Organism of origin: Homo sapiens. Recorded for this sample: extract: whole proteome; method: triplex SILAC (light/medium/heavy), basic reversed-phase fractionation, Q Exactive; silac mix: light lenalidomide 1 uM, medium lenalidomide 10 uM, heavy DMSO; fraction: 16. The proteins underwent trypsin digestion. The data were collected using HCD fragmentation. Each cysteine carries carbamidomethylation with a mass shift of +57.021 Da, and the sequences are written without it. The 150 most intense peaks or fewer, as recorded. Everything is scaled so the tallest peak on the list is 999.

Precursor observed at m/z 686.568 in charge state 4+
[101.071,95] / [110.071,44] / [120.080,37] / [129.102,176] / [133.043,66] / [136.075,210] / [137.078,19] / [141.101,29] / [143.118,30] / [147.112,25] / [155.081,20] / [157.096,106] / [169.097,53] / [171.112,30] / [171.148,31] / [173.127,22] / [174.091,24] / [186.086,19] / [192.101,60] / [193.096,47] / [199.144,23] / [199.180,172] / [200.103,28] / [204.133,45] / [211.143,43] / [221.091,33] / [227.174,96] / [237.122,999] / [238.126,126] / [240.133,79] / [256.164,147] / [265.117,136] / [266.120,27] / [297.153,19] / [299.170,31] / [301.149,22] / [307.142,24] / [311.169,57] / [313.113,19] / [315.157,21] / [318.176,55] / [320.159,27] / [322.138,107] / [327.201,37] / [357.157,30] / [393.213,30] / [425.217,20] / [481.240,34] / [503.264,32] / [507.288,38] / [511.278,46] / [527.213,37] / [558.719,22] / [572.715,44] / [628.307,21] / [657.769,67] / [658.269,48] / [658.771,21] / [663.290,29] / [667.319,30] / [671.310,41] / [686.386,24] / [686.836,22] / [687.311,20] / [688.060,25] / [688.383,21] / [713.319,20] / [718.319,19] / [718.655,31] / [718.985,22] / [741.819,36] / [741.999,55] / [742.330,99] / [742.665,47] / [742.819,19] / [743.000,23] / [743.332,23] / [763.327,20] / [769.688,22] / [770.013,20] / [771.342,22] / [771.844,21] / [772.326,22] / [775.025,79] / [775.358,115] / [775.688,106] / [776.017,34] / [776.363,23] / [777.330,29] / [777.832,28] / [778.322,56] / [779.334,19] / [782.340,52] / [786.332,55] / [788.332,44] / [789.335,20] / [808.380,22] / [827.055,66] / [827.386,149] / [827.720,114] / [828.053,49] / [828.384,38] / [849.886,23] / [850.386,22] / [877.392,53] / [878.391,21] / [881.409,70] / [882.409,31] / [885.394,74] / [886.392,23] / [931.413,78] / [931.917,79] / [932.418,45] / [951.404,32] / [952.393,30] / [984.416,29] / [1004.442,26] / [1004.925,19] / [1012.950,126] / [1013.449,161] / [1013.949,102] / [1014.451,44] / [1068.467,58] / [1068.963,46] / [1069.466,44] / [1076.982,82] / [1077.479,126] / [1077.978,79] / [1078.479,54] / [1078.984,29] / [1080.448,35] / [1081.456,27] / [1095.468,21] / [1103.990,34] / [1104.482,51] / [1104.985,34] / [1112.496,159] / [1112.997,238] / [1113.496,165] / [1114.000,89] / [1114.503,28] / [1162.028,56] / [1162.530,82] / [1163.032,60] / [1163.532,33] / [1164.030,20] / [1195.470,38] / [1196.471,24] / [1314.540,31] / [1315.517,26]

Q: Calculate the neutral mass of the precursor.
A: Applying (m/z − 1.00728) × 4 yields 2742.243 Da.

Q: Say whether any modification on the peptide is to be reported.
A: No reportable modification.

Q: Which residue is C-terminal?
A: K, lysine.

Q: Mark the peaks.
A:
| m/z | ion |
|---|---|
| 147.112 | y1 +K |
| 204.133 | y2 +G |
| 318.176 | y3 +N |
| 481.240 | y4 +Y |
| 628.307 | y5 +F |
| 788.332 | y6 +C |
| 951.404 | y7 +Y |
| 1080.448 | y8 +E |
| 1195.470 | y9 +D |
| 849.886 | y13 2+ |
| 931.413 | y14 2+ +Y |
| 1012.950 | y15 2+ +Y |
| 1076.982 | y16 2+ +Q |
| 718.319 | y16 3+ |
| 1112.496 | y17 2+ +A |
| 741.999 | y17 3+ |
| 1162.028 | y18 2+ +V |
| 775.025 | y18 3+ |
| 827.055 | y20 3+ +GV |
| 881.409 | y21 3+ +Y |
| 265.117 | b2 +TY |
| 322.138 | b3 +G |
| 129.102 | y1-H2O |
| 301.149 | y3-NH3 |
| 1315.517 | y10-NH3 |
| 657.769 | y10-H2O 2+ |
| 763.327 | y12-NH3 2+ |
| 1004.442 | y15-NH3 2+ |
| 1068.467 | y16-NH3 2+ |
| 1103.990 | y17-NH3 2+ |
| 237.122 | a2 |
| 143.118 | int VA-CO |
| 157.096 | int GV |
| 171.112 | int VA |
| 171.148 | int VV-CO |
| 193.096 | int YG-CO |
| 199.144 | int VV |
| 200.103 | int AQ |
| 211.143 | int PL |
| 221.091 | int YG |
| 256.164 | int GVV |
| 299.170 | int VAQ |
| 320.159 | int YGV |
| 327.201 | int GVVA |
| 101.071 | imm. Q |
| 110.071 | imm. H |
| 120.080 | imm. F |
| 133.043 | imm. C(cam) |
| 136.075 | imm. Y |
| 137.078 | imm. Y 13C |
| 238.126 | a2 13C |
| 266.120 | b2 13C |
| 658.269 | y10-H2O 2+ 13C |
| 658.771 | y10-H2O 2+ 13C2 |
| 718.655 | y16 3+ 13C |
| 718.985 | y16 3+ 13C2 |
| 742.330 | y17 3+ 13C |
| 742.665 | y17 3+ 13C2 |
| 743.000 | y17 3+ 13C3 |
| 775.358 | y18 3+ 13C |
| 775.688 | y18 3+ 13C2 |
| 776.017 | y18 3+ 13C3 |
| 789.335 | y6 13C |
| 827.386 | y20 3+ 13C |
| 827.720 | y20 3+ 13C2 |
| 828.053 | y20 3+ 13C3 |
| 850.386 | y13 2+ 13C |
| 931.917 | y14 2+ 13C |
| 932.418 | y14 2+ 13C2 |
| 1013.449 | y15 2+ 13C |
| 1013.949 | y15 2+ 13C2 |
| 1014.451 | y15 2+ 13C3 |
| 1068.963 | y16-NH3 2+ 13C |
| 1069.466 | y16-NH3 2+ 13C2 |
| 1077.479 | y16 2+ 13C |
| 1077.978 | y16 2+ 13C2 |
| 1078.479 | y16 2+ 13C3 |
| 1081.456 | y8 13C |
| 1112.997 | y17 2+ 13C |
| 1113.496 | y17 2+ 13C2 |
| 1114.000 | y17 2+ 13C3 |
| 1162.530 | y18 2+ 13C |
| 1163.032 | y18 2+ 13C2 |
| 1163.532 | y18 2+ 13C3 |
| 1196.471 | y9 13C |

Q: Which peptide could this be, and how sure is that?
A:
1) TYGVVAQYYRPLHDEYCFYNGK - firm, 99%

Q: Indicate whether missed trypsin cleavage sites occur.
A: Missed sites: 0.

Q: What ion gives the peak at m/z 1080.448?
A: m/z 1080.448 is assigned as y8, that is, the last 8 residues (EYCFYNGK), charge 1+.

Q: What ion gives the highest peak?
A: At m/z 237.122 the ion is a2, which denotes the first 2 residues (TY), charge 1+, minus CO.